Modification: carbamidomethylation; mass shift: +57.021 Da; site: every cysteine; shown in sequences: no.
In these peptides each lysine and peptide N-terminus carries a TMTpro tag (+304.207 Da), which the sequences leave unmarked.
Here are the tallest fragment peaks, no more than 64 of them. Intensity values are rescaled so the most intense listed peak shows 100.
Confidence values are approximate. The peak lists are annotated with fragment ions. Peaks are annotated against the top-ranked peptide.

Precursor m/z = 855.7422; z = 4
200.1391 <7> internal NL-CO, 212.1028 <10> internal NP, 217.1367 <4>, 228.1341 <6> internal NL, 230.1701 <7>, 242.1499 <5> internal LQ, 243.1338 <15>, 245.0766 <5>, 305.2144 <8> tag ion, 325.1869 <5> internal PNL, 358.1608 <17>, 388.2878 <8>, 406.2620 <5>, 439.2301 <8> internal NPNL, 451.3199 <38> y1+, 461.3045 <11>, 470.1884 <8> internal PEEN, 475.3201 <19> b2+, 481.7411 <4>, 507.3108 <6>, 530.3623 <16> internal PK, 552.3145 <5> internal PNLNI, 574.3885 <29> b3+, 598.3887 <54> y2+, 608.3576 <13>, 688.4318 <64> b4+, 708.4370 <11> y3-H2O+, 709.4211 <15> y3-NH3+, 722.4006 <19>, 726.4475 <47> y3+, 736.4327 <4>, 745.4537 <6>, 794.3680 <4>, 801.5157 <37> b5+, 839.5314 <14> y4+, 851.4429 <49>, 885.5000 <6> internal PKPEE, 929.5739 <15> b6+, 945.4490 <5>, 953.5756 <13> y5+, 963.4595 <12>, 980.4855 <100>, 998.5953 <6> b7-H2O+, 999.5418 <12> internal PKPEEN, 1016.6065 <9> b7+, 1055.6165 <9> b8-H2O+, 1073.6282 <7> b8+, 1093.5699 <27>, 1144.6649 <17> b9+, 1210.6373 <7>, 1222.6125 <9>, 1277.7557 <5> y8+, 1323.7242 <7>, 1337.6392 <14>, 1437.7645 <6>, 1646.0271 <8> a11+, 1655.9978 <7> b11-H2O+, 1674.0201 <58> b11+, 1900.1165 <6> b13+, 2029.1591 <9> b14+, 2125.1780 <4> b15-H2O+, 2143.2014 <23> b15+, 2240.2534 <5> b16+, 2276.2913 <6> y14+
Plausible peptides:
1) GLVNLQSGAPKPEENPNLNIQFK | high, 99%
PTMs: only the fixed ones
Chemical formula: C135[13C]21H254N34[15N]6O44
Theoretical neutral mass: 3418.9394 Da
Mass error: +0.1 ppm
Matched intensity: 63%
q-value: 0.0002
From protein: AP-3 complex subunit mu-1 (Ap3m1, P53676)
Location: 356-378
Protein's organism: Rattus norvegicus
Observed mass: 3418.940 Da

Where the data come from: The sample derives from Rattus norvegicus. Recorded for this sample: material: hippocampus; time: young adult (8 weeks old at start); tmt mix: ethanol gavage and water gavage rats; fraction: 12. Digestion was done with trypsin. MS instrument: Q Exactive HF.